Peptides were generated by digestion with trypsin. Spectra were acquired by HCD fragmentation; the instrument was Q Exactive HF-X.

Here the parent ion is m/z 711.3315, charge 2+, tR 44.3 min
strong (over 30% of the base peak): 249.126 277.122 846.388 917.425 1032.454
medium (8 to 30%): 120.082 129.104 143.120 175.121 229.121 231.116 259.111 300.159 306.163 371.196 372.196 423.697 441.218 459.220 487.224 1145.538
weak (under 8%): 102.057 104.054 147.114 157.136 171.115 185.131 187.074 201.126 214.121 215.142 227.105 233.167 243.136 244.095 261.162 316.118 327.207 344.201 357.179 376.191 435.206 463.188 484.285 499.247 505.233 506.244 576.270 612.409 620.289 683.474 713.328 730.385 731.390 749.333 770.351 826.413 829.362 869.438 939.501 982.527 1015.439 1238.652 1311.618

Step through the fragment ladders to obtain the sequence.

Precursor record: m/z 711.3315 | charge 2+ | neutral mass 1420.648 Da.

With water plus a proton (19.018) as the starting point, the y ladder from the C-terminus reads:
y1 175.121: +156.103 = R
y2 306.163: +131.042 = M
y3 435.206: +129.043 = E
y4 506.244: +71.038 = A
y5 620.289: +114.045 = N
y6 749.333: +129.044 = E
y7 846.388: +97.055 = P
y8 917.425: +71.037 = A
y9 1032.454: +115.029 = D
y10 1145.538: +113.084 = L/I
Interval from the last y ion to the full peptide (MH+): 276.12 = a gap consistent with E + F

b series (read from the N-terminus; start 1.007, a proton):
b2 277.122: +276.115 = a gap consistent with E + F
b4 505.233: +228.111 = a gap consistent with D + L/I, or E + V, or M + P
b5 576.270: +71.037 = A

From these steps alone: [276.115 Da]LDAPENAEMR. I and L are not distinguished.

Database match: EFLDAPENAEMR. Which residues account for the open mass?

276.115: EF, 276.111 by calculation
The whole peptide comes to 1420.629 Da, against 1420.648 measured.

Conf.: confident
Annotated peaks: y1+ +R at 175.121, y2+ +M at 306.163, y3+ +E at 435.206, y4+ +A at 506.244, y5+ +N at 620.289, y6+ +E at 749.333, y7+ +P at 846.388, y7++ at 423.697, y8+ +A at 917.425, y8++ at 459.220, y9+ +D at 1032.454, y10+ +L at 1145.538, b2+ +EF at 277.122, b4+ +LD at 505.233, b5+ +A at 576.270, y7-NH3+ at 829.362, b2-H2O+ at 259.111, b3-H2O+ at 372.196, b4-H2O+ at 487.224, a1+ at 102.057, a2+ at 249.126, internal DA at 187.074, internal LD-CO at 201.126, internal PE at 227.105, internal LD at 229.121, internal FL-CO at 233.167, internal EN at 244.095, internal FL at 261.162, internal LDA at 300.159, internal FLD at 376.191, immonium M at 104.054, immonium F at 120.082